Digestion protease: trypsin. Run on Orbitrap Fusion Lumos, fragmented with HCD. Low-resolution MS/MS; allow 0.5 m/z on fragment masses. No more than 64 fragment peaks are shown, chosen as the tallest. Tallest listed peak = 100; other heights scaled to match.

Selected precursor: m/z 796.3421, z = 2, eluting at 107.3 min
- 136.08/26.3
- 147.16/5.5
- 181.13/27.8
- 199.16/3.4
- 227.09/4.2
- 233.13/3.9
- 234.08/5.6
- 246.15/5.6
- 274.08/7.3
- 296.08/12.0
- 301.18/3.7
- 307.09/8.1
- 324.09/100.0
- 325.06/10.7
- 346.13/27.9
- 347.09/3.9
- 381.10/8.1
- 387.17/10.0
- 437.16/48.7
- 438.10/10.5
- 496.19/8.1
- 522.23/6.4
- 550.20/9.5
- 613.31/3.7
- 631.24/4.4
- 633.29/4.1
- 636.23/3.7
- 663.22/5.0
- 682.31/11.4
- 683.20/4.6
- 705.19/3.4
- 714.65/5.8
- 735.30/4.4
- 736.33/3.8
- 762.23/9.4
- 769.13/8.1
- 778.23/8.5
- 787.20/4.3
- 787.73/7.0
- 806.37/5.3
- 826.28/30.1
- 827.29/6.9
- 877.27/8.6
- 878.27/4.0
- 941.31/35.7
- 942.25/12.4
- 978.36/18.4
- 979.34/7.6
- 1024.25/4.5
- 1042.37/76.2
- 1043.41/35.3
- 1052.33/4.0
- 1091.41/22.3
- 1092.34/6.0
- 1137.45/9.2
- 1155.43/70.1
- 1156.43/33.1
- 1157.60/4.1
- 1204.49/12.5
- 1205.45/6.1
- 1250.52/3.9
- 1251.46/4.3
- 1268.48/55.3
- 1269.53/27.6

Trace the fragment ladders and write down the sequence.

Neutral mass 1590.670 Da (precursor m/z 796.3421, 2+).

The y ladder begins at 19.018 (water plus a proton) and is read from the C-terminus:
y1 147.16: +128.14 = K/Q
y2 234.08: +86.92 = S
y3 381.10: +147.02 = tentatively F, or M(+15.99)
y4 496.19: +115.09 = D
y5 682.31: +186.12 = W
y6 769.13: +86.82 = S
y7 826.28: +57.15 = G
y8 941.31: +115.03 = D
y9 1042.37: +101.06 = T
y10 1155.43: +113.06 = L/I
y11 1268.48: +113.05 = L/I
From the last y ion to the whole peptide (MH+): 323.20 = possibly C(+57.02) + Y, or H + W

Reading the b ions from the N-terminus, with a proton (1.007) as the start:
b2 324.09: +323.08 = possibly C(+57.02) + Y, or H + W
b3 437.16: +113.07 = L/I
b4 550.20: +113.04 = L/I

What the steps support is <gap 323.08>LLTDGSWD<gap 147.02>S(K/Q); they leave the rest open. Read L as L or I.

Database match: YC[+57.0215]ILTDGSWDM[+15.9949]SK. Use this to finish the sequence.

The gap of 323.08 is YC[+57.0215], calculated 323.094.
The gap of 147.02 is M[+15.9949], calculated 147.035.
Whole peptide: calculated 1590.669 Da, measured 1590.670.

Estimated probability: 0.99
Assignments: {"y1": 147.16, "y2": 234.08, "y3": 381.10, "y4": 496.19, "y5": 682.31, "y6": 769.13, "y7": 826.28, "y8": 941.31, "y9": 1042.37, "y10": 1155.43, "y11": 1268.48, "b2": 324.09, "b3": 437.16, "b4": 550.20, "y10-18": 1137.45, "y11-18": 1250.52, "y11-17": 1251.46, "b5-18": 633.29, "a2": 296.08, "a4": 522.23, "precursor-18^2+": 787.20, "b3 M+1": 438.10, "y5 M+1": 683.20, "y7 M+1": 827.29, "y8 M+1": 942.25, "y9 M+1": 1043.41, "y10 M+1": 1156.43, "y11 M+1": 1269.53}